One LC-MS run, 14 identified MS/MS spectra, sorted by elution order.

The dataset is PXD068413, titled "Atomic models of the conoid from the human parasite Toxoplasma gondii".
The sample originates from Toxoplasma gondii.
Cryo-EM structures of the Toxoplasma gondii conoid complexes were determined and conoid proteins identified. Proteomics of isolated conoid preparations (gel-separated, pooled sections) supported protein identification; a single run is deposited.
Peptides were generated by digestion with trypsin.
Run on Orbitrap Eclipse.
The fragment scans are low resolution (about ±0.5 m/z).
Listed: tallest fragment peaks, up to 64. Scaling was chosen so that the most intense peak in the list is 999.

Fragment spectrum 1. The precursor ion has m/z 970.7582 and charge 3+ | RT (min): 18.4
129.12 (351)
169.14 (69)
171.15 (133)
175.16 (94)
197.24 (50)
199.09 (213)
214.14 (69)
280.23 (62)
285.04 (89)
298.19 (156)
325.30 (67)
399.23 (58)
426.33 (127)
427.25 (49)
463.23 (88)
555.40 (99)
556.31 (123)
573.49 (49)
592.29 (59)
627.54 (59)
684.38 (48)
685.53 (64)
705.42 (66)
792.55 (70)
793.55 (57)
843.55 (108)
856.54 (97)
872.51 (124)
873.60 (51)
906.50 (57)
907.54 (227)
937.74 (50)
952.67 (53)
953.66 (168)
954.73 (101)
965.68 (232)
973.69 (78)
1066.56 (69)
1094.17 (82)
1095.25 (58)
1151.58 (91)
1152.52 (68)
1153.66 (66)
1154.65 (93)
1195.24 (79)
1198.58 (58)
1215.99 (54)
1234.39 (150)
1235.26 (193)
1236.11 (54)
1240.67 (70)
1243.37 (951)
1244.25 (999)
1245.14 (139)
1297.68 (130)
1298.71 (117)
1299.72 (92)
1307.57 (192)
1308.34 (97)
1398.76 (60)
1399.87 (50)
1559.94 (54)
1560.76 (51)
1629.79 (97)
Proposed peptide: TPVKPSGGPC[+57.0215]KGDAC[+57.0215]TGSSC[+57.0215]NSLEC[+57.0215]QR
Confidence: 0.99
Backbone bonds with an ion: 17 of 26; Protein: Rhoptry metalloprotease toxolysin TLN1 (TLN1, S8G9G0); Organism: Toxoplasma gondii; Neutral mass: 2909.253 Da; Residues the ladder does not order: T1-P2, P5-G8, P9-C10, G12-D13, A14-C15, C25-Q26
Labelled peaks:
- 171.15: a_2
- 175.16: y_1
- 199.09: b_2
- 280.23: b_3-H2O
- 298.19: b_3
- 426.33: b_4
- 427.25: b_4 iso1
- 463.23: y_3
- 555.40: b_11++
- 592.29: y_4
- 705.42: y_5
- 792.55: y_6
- 906.50: y_7
- 965.68: y_17++
- 1066.56: y_8
- 1094.17: y_19++
- 1240.67: y_10
- 1243.37: y_23++
- 1297.68: y_11
- 1298.71: y_11 iso1
- 1398.76: y_12
- 1399.87: y_12 iso1
- 1629.79: y_14

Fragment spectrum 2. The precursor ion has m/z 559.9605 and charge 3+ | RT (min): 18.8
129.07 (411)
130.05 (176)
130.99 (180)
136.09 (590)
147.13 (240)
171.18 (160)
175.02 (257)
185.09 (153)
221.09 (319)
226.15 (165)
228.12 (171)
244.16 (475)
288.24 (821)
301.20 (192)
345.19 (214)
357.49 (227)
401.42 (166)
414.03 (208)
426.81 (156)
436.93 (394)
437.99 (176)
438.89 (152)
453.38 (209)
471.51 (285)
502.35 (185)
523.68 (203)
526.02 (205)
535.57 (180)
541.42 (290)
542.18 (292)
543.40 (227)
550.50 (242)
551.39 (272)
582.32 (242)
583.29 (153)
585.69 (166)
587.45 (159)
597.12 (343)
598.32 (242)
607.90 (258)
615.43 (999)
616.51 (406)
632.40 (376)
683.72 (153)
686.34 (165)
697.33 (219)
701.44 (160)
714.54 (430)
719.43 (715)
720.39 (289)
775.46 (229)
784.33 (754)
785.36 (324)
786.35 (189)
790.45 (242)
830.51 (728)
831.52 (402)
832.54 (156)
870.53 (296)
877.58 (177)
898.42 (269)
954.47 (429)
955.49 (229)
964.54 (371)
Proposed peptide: KSQASLVSSASASETPK
Confidence: 0.99
Backbone bonds with an ion: 11 of 16; Protein: Uncharacterized protein (TGME49_227000, S8F125); Organism: Toxoplasma gondii; Neutral mass: 1676.860 Da; Residues the ladder does not order: S2-S5, A12-E14
Labelled peaks:
- 147.13: y_1
- 244.16: y_2
- 345.19: y_3
- 401.42: b_8++
- 471.51: b_10-H2O++
- 502.35: b_5
- 550.50: b_12-H2O++
- 587.45: a_6
- 615.43: b_6
- 616.51: b_6 iso1
- 632.40: y_6
- 701.44: y_7-H2O
- 714.54: b_7
- 719.43: y_7
- 720.39: y_7 iso1
- 775.46: y_16++
- 790.45: y_8
- 870.53: b_9-H2O
- 877.58: y_9
- 964.54: y_10

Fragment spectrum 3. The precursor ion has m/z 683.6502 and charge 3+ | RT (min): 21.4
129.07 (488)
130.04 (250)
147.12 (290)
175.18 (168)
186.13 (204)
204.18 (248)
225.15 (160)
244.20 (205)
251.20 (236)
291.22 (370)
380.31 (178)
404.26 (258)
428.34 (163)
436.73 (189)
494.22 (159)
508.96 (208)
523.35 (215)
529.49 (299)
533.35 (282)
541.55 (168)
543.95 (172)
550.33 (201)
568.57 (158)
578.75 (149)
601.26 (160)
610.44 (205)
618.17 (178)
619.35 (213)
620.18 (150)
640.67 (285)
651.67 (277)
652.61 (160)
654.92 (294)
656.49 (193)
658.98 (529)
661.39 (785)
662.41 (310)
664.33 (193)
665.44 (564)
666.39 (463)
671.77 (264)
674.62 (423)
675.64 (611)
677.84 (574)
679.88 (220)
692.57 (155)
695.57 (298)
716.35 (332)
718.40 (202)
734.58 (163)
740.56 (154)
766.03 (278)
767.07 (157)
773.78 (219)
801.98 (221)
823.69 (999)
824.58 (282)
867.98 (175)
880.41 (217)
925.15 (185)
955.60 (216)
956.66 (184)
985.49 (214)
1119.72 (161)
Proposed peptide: SRC[+57.0215]EKPPC[+57.0215]AETDVDLSGK
Confidence: 0.99
Backbone bonds with an ion: 11 of 17; Protein: Uncharacterized protein (TGME49_293540, A0A125YQW3); Organism: Toxoplasma gondii; Neutral mass: 2047.929 Da; Residues the ladder does not order: S1-R2, C3-E4, C8-A9, E10-T11, D14-L15
Labelled peaks:
- 129.07: y_1-H2O
- 147.12: y_1
- 186.13: y_2-H2O
- 204.18: y_2
- 244.20: b_2
- 291.22: y_3
- 404.26: y_4 or b_3
- 428.34: b_7++
- 533.35: b_4
- 543.95: b_9++
- 658.98: b_11++
- 661.39: b_5
- 662.41: b_5 iso1
- 677.84: prec-H2O+++
- 716.35: b_12++
- 766.03: b_13++
- 823.69: y_15++ or b_14++

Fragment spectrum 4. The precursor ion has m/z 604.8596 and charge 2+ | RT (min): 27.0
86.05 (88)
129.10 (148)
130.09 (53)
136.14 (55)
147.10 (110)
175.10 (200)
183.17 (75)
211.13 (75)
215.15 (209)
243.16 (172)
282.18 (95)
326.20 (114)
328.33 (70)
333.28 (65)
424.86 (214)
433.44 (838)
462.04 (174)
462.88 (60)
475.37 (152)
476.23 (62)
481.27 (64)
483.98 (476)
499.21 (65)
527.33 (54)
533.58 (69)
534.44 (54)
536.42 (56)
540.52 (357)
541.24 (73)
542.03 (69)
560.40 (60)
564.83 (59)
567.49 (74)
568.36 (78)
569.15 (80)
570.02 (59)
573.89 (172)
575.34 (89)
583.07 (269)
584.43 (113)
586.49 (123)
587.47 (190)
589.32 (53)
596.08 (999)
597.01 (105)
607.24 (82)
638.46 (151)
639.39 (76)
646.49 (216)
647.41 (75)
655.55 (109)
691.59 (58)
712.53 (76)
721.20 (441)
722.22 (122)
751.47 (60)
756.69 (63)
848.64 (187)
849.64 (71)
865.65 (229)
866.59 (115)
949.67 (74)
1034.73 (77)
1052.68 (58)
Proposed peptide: EITPIAGPVRR
Confidence: 0.99
Backbone bonds with an ion: 7 of 10; Protein: Doublecortin domain-containing protein (TGME49_256030, A0A125YHL5); Organism: Toxoplasma gondii; Neutral mass: 1207.705 Da; Residues the ladder does not order: P4-I5, P8-R10
Labelled peaks:
- 86.05: immonium L/I
- 175.10: y_1
- 215.15: a_2
- 243.16: b_2
- 326.20: b_3-H2O
- 328.33: y_6++
- 433.44: y_8++
- 483.98: y_9++
- 527.33: y_4
- 536.42: b_5-H2O
- 540.52: y_10++
- 567.49: y_5-NH3
- 584.43: y_5
- 596.08: prec-H2O++
- 607.24: b_6-H2O
- 638.46: y_6-NH3
- 639.39: y_6-NH3 iso1
- 655.55: y_6
- 848.64: y_8-NH3
- 849.64: y_8-NH3 iso1
- 865.65: y_8
- 866.59: y_8 iso1
- 949.67: y_9-NH3
- 1034.73: b_10

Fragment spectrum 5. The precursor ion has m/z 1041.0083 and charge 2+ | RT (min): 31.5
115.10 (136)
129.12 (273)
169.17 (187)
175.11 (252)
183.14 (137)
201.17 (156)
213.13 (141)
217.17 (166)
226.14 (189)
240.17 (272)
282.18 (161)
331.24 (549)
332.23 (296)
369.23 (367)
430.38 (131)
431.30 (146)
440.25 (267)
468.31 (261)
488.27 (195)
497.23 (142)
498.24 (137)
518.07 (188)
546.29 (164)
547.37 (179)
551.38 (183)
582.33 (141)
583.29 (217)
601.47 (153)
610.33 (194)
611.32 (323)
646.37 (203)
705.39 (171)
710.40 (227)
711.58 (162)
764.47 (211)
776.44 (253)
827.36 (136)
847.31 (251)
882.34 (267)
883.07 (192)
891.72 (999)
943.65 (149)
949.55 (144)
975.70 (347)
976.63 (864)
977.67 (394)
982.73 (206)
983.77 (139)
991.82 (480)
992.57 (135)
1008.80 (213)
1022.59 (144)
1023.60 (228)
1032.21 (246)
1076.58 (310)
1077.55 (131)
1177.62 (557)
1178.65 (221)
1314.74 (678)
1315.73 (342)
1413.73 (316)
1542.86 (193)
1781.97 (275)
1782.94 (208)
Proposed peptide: VTVPAAEVHTTQAAGC[+57.0215]PSER
Confidence: 0.99
Backbone bonds with an ion: 15 of 19; Protein: Uncharacterized protein (TGME49_224700, S8F0H4); Organism: Toxoplasma gondii; Neutral mass: 2080.002 Da; Residues the ladder does not order: P4-A5, G15-C16, P17-E19
Labelled peaks:
- 175.11: y_1
- 183.14: b_2-H2O
- 201.17: b_2
- 282.18: b_3-H2O
- 369.23: a_4
- 440.25: a_5
- 468.31: b_5
- 488.27: y_4
- 705.39: y_6
- 776.44: y_7
- 847.31: y_8
- 891.72: y_17++
- 975.70: y_9
- 982.73: y_19-H2O++
- 991.82: y_19++
- 1032.21: prec-H2O++
- 1076.58: y_10
- 1077.55: y_10 iso1
- 1177.62: y_11
- 1178.65: y_11 iso1
- 1314.74: y_12
- 1315.73: y_12 iso1
- 1413.73: y_13
- 1542.86: y_14
- 1781.97: y_17
- 1782.94: y_17 iso1

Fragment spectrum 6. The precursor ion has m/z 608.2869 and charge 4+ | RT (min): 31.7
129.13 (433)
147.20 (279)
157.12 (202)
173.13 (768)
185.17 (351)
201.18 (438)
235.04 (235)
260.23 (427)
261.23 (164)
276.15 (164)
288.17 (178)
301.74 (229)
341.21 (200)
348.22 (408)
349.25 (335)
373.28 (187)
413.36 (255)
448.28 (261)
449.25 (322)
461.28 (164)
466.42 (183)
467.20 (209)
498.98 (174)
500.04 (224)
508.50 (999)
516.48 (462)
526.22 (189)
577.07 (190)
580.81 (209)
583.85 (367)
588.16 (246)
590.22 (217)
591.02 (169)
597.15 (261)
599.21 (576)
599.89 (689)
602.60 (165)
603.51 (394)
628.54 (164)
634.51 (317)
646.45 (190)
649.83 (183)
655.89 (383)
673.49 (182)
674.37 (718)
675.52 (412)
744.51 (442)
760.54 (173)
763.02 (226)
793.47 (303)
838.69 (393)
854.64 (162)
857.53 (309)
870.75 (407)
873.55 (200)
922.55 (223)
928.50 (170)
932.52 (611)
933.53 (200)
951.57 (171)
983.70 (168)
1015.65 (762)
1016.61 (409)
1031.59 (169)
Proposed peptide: QAEHPGAPTQSEM[+15.9949]KEFQEEIK
Confidence: 0.99
Backbone bonds with an ion: 8 of 20; Protein: Microneme protein MIC5 (MIC5, S8GAQ8); Organism: Toxoplasma gondii; Neutral mass: 2429.118 Da; Residues the ladder does not order: Q1-A2, E3-H4, P5-A7, P8-K14, Q17-E19
Labelled peaks:
- 129.13: y_1-H2O
- 147.20: y_1
- 260.23: y_2
- 448.28: b_4-H2O
- 580.81: y_14+++
- 646.45: y_5
- 655.89: y_17+++
- 744.51: y_19+++
- 793.47: y_6
- 870.75: y_14++
- 922.55: y_7

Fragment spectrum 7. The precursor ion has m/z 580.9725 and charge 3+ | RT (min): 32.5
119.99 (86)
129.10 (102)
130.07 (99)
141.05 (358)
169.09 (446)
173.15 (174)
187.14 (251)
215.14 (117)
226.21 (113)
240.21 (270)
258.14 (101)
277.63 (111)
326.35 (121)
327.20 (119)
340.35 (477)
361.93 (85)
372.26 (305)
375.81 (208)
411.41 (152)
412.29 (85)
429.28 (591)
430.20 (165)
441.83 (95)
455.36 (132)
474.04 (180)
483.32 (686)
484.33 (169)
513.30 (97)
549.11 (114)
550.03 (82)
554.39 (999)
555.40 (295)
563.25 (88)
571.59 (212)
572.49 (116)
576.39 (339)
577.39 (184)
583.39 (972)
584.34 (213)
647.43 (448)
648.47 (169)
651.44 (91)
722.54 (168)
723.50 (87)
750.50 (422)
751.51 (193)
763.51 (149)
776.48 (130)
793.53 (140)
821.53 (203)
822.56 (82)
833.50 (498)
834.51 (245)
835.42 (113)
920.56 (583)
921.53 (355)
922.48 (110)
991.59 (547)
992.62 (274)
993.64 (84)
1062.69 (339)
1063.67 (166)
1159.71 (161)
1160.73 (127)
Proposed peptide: SRAPAVPAASGEAFGPQK
Confidence: 0.99
Backbone bonds with an ion: 10 of 17; Protein: Apicomplexan specific, related protein (TGME49_223790, S8G5H2); Organism: Toxoplasma gondii; Neutral mass: 1739.896 Da; Residues the ladder does not order: S1-V6, P16-K18
Labelled peaks:
- 226.21: b_2-H2O
- 340.35: b_7++
- 372.26: y_3
- 375.81: b_8++
- 411.41: b_9++
- 429.28: y_4
- 430.20: y_4 iso1
- 483.32: b_5 or b_11++
- 554.39: a_6
- 576.39: y_5
- 583.39: b_13++
- 647.43: y_6
- 648.47: y_6 iso1
- 651.44: a_7
- 722.54: a_8
- 750.50: b_8
- 751.51: b_8 iso1
- 776.48: y_7
- 821.53: b_9
- 822.56: b_9 iso1
- 833.50: y_8
- 834.51: y_8 iso1
- 920.56: y_9
- 921.53: y_9 iso1
- 991.59: y_10
- 992.62: y_10 iso1
- 1062.69: y_11
- 1063.67: y_11 iso1
- 1159.71: y_12
- 1160.73: y_12 iso1

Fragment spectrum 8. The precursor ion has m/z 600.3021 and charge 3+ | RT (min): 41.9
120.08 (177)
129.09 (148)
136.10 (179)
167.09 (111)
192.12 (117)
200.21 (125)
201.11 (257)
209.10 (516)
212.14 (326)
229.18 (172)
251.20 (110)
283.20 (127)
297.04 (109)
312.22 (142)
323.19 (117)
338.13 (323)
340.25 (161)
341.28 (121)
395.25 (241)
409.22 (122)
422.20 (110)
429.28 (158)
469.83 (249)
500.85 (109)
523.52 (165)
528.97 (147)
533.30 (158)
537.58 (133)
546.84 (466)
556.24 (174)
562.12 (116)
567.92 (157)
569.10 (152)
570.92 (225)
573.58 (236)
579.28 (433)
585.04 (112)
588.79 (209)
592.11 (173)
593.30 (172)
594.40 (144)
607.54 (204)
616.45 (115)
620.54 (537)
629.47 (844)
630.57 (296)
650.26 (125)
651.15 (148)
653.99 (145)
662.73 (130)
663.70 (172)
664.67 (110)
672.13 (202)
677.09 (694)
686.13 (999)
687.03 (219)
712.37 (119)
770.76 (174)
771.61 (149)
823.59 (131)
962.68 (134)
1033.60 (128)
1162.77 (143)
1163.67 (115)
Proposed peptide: AHEAYM[+15.9949]ARPLTLPNQA
Confidence: 0.90
Backbone bonds with an ion: 6 of 15; Protein: Transmembrane protein (TGME49_210420, S8GI79); Organism: Toxoplasma gondii; Neutral mass: 1797.884 Da; Residues the ladder does not order: A1-H2, Y5-L10, P13-A16
Labelled peaks:
- 136.10: immonium Y
- 201.11: y_2-NH3
- 209.10: b_2
- 338.13: b_3
- 409.22: b_4
- 429.28: y_4
- 579.28: b_10++
- 620.54: b_11-H2O++
- 629.47: b_11++
- 677.09: b_12-H2O++
- 686.13: b_12++

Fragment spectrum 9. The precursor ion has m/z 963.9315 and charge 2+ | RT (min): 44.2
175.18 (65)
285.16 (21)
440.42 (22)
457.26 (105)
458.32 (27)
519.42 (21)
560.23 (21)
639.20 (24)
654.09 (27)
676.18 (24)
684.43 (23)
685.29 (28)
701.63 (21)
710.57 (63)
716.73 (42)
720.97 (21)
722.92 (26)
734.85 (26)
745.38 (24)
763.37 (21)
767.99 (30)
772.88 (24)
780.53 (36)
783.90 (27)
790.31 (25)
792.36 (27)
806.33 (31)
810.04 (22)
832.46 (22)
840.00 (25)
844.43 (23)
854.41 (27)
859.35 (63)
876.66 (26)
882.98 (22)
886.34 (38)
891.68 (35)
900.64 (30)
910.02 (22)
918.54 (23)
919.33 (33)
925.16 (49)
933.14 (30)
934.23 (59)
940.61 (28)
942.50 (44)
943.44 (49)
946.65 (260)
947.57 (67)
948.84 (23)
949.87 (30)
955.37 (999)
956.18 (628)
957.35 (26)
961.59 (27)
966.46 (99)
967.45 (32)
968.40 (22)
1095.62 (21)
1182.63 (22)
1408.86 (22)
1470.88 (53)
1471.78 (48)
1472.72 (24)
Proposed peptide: QRGDC[+57.0215]QSEWSNAFVSR
Confidence: 0.99
Backbone bonds with an ion: 7 of 15; Protein: Photosensitized INA-labeled protein PHIL1 (PHIL1, A0A125YLV0); Organism: Toxoplasma gondii; Neutral mass: 1925.848 Da; Residues the ladder does not order: Q1-R2, G3-D4, C5-Q6, S10-S15
Labelled peaks:
- 175.18: y_1
- 285.16: b_2
- 440.42: b_4-NH3
- 457.26: b_4
- 458.32: b_4 iso1
- 745.38: b_6
- 763.37: y_7-NH3
- 780.53: y_7
- 832.46: b_7
- 943.44: b_8-H2O
- 955.37: prec-H2O++
- 961.59: b_8
- 966.46: y_8
- 967.45: y_8 iso1
- 1095.62: y_9
- 1182.63: y_10

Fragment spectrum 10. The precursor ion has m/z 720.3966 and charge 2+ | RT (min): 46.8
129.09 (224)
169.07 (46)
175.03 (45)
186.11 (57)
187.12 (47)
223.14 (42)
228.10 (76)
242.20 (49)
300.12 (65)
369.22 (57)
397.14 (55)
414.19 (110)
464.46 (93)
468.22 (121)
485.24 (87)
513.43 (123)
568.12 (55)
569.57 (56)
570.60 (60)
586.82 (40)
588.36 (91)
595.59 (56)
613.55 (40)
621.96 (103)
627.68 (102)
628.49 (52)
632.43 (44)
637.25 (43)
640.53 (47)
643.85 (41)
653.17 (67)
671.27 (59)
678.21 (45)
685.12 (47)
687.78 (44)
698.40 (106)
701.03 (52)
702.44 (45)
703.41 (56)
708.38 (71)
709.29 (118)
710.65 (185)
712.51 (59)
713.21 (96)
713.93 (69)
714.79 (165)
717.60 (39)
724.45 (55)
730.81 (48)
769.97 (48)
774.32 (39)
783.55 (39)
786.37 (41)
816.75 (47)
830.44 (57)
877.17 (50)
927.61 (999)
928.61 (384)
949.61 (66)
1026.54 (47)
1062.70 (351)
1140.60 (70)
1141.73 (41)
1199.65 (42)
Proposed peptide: ADLNVPLEVGKER
Confidence: 0.99
Backbone bonds with an ion: 7 of 12; Protein: Phosphoglycerate kinase (PGKII, S8FB50); Organism: Toxoplasma gondii; Neutral mass: 1438.779 Da; Residues the ladder does not order: A1-D2, L7-E8, V9-E12
Labelled peaks:
- 169.07: b_2-H2O
- 175.03: y_1
- 300.12: b_3
- 397.14: b_4-NH3
- 414.19: b_4
- 464.46: y_8++
- 485.24: a_5
- 513.43: b_5
- 588.36: y_5
- 627.68: y_11++
- 830.44: y_7
- 927.61: y_8
- 928.61: y_8 iso1
- 1026.54: y_9
- 1140.60: y_10
- 1141.73: y_10 iso1

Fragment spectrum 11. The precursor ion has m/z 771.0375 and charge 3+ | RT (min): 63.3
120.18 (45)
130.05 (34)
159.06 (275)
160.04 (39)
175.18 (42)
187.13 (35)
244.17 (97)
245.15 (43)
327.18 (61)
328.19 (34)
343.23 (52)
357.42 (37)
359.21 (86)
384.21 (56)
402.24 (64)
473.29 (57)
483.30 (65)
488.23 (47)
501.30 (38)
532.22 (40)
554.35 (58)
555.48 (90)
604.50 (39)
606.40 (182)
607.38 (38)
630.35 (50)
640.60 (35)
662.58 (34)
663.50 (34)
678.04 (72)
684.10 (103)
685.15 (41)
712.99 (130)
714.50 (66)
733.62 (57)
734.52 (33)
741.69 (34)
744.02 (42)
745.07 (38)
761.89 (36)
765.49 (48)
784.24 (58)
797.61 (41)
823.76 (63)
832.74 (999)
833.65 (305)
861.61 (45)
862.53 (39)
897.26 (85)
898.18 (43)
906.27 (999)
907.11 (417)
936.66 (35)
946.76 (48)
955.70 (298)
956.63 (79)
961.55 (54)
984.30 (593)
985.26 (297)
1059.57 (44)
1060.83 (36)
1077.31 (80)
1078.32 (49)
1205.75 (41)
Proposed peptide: GTWGVFPTVSGDRETDTGSVSR
Confidence: 0.99
Backbone bonds with an ion: 11 of 21; Protein: Adaptin c-terminal domain-containing protein (TGME49_272600, S8F1V8); Organism: Toxoplasma gondii; Neutral mass: 2310.091 Da; Residues the ladder does not order: G1-T2, P7-T8, G11-D12, R13-D16, T17-S21
Labelled peaks:
- 120.18: immonium F
- 175.18: y_1
- 244.17: y_2-H2O
- 327.18: b_3-H2O
- 343.23: y_3-H2O
- 384.21: b_4-H2O
- 402.24: b_4
- 501.30: b_5
- 554.35: y_10++
- 555.48: y_16+++
- 606.40: y_6
- 607.38: y_6 iso1
- 630.35: b_6-H2O
- 640.60: y_12++
- 684.10: y_13++
- 733.62: y_14++
- 832.74: y_16++
- 897.26: y_17-H2O++
- 906.27: y_17++
- 955.70: y_18++
- 984.30: y_19++
- 1077.31: y_20++

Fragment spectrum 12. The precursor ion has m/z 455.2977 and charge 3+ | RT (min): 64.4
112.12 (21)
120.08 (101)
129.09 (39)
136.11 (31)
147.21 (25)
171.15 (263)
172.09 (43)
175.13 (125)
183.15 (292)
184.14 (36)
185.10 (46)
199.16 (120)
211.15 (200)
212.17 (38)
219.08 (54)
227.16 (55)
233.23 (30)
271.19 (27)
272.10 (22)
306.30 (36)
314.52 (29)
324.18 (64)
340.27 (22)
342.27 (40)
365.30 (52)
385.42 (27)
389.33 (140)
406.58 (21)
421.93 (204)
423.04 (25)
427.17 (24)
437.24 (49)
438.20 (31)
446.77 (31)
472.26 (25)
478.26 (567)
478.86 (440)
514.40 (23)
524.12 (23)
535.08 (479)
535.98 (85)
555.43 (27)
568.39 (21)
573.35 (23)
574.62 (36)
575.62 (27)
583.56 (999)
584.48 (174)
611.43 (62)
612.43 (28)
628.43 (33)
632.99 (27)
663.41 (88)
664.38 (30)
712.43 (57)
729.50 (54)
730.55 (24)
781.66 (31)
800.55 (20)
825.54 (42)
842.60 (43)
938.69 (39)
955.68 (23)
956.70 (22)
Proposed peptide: VVPIILTSPLRR
Confidence: 0.99
Backbone bonds with an ion: 8 of 11; Protein: Cupin domain-containing protein (TGME49_213040, S8F8V9); Organism: Toxoplasma gondii; Neutral mass: 1362.871 Da; Residues the ladder does not order: S8-R11
Labelled peaks:
- 171.15: a_2
- 175.13: y_1
- 199.16: b_2
- 365.30: y_6++
- 389.33: y_10+++
- 421.93: y_7++
- 478.26: y_8++
- 535.08: y_9++
- 583.56: y_10++
- 628.43: y_5
- 632.99: y_11++
- 729.50: y_6
- 730.55: y_6 iso1
- 842.60: y_7
- 955.68: y_8

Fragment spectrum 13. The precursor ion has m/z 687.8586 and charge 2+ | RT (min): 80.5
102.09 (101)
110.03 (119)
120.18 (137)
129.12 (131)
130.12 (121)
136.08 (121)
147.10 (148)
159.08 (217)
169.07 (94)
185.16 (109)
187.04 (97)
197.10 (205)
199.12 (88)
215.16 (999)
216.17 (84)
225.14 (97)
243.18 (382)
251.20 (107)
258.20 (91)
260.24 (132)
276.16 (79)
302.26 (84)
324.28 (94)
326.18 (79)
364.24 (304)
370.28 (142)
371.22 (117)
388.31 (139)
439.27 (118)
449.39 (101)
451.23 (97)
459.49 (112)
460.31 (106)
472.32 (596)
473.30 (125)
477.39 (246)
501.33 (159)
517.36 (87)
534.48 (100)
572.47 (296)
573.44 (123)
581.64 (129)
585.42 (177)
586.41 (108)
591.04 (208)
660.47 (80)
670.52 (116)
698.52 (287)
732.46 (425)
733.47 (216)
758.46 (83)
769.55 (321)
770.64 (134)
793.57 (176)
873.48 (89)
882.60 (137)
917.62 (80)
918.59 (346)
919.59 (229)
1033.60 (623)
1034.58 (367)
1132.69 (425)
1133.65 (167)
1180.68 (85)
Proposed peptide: EIVDWC[+57.0215]ALQLK
Confidence: 0.99
Backbone bonds with an ion: 9 of 10; Protein: B-box zinc finger domain-containing protein (TGME49_242320, A0A125YZK2); Organism: Toxoplasma gondii; Neutral mass: 1373.703 Da; Residues the ladder does not order: E1-I2
Labelled peaks:
- 102.09: a_1
- 129.12: y_1-H2O
- 147.10: y_1
- 159.08: immonium W
- 215.16: a_2
- 225.14: b_2-H2O
- 243.18: b_2
- 260.24: y_2
- 324.28: b_3-H2O
- 370.28: y_3-H2O
- 388.31: y_3
- 439.27: b_4-H2O
- 501.33: y_4
- 517.36: y_8++
- 572.47: y_5
- 573.44: y_5 iso1
- 732.46: y_6
- 733.47: y_6 iso1
- 918.59: y_7
- 919.59: y_7 iso1
- 1033.60: y_8
- 1034.58: y_8 iso1
- 1132.69: y_9
- 1133.65: y_9 iso1

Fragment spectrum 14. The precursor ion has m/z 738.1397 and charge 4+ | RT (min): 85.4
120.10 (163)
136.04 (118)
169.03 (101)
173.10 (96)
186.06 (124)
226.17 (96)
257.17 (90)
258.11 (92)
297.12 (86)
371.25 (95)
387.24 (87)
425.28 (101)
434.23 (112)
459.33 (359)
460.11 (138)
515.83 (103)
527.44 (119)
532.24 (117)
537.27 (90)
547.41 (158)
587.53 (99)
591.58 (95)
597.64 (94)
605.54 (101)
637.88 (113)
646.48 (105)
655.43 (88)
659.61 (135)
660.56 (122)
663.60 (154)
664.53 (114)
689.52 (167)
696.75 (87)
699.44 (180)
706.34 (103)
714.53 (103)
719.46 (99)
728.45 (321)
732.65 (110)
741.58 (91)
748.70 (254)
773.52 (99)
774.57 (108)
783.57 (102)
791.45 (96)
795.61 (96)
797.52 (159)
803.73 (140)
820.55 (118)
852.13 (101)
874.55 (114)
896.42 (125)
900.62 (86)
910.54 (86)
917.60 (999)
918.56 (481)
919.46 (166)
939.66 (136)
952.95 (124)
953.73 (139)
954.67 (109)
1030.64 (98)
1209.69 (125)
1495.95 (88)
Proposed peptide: GQLAFSHLVQQANTPAGAQLPC[+57.0215]LLTASR
Confidence: 0.90
Backbone bonds with an ion: 10 of 27; Protein: Oxidoreductase, 2OG-Fe(II) oxygenase family protein (TGME49_290920, S8G8I7); Organism: Toxoplasma gondii; Neutral mass: 2948.530 Da; Residues the ladder does not order: G1-H7, L8-V9, A12-T14, P15-A18, C22-L23, T25-R28
Labelled peaks:
- 120.10: immonium F
- 186.06: b_2 or b_4++
- 371.25: b_7++
- 434.23: y_4
- 459.33: y_8++
- 547.41: y_5
- 605.54: b_11++
- 741.58: b_7
- 748.70: b_14++
- 820.55: y_7
- 852.13: b_17-H2O++
- 896.42: b_18++
- 917.60: y_8
- 918.56: y_8 iso1
- 953.73: b_9
- 1030.64: y_9
- 1209.69: b_11
- 1495.95: b_14